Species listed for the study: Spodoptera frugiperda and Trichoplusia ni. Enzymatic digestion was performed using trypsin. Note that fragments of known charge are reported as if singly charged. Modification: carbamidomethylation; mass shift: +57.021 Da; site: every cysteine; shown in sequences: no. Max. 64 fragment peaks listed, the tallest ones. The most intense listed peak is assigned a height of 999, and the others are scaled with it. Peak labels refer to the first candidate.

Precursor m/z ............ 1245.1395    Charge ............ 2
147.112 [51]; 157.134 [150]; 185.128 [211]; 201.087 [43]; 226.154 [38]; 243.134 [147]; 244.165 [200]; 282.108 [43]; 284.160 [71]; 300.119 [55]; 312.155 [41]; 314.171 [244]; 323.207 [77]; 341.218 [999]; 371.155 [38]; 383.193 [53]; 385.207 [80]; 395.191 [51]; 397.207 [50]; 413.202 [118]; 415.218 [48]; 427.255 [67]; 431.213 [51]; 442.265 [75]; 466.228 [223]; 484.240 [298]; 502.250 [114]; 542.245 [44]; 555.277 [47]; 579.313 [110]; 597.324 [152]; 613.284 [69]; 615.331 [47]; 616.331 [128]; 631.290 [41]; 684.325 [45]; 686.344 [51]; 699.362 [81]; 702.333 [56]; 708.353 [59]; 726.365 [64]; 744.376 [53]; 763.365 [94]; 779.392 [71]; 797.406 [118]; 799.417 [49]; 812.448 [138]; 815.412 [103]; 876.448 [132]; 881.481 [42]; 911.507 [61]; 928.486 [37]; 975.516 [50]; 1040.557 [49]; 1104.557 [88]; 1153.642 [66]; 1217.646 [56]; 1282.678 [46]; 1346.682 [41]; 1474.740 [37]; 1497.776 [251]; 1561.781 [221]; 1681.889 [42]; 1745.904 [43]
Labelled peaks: y1+ = 147.112 | y2+ = 244.165 | y3+ = 341.218 | y4+ = 442.265 | y6+ = 616.331 | y7+ = 763.365 | y8+ = 876.448 | y9+ = 975.516 | y10+ = 1104.557 | y11+ = 1217.646 | y12+ = 1346.682 | y13+ = 1474.740 | y14+ = 1561.781 | y16+ = 1745.904 | b2+ = 185.128 | b3+ = 314.171 | b5+ = 502.250 | b6+ = 615.331 | b7+ = 744.376 | b8+ = 815.412 | y2-H2O+ = 226.154 | y3-H2O+ = 323.207 | y7-CH4SO+ = 699.362 | y8-CH4SO+ = 812.448 | y10-CH4SO+ = 1040.557 | y11-CH4SO+ = 1153.642 | y12-CH4SO+ = 1282.678 | y14-CH4SO+ = 1497.776 | y16-CH4SO+ = 1681.889 | b4-H2O+ = 383.193 | b5-H2O+ = 484.240 | b6-H2O+ = 597.324 | b7-H2O+ = 726.365 | b8-H2O+ = 797.406 | a2+ = 157.134 | int. EA = 201.087 | int. LE = 243.134 | int. TIEA = 415.218 | int. IEAI = 427.255 | int. LEST = 431.213
Proposed peptide: ALESTIEAISQEIEVLM[Oxidation]SSTPPK
Posterior probability: 0.99
Precursor error: +1.0 ppm | Intensity explained: 76% | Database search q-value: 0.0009 | Residues the ladder does not order: A1-L2, S4-T5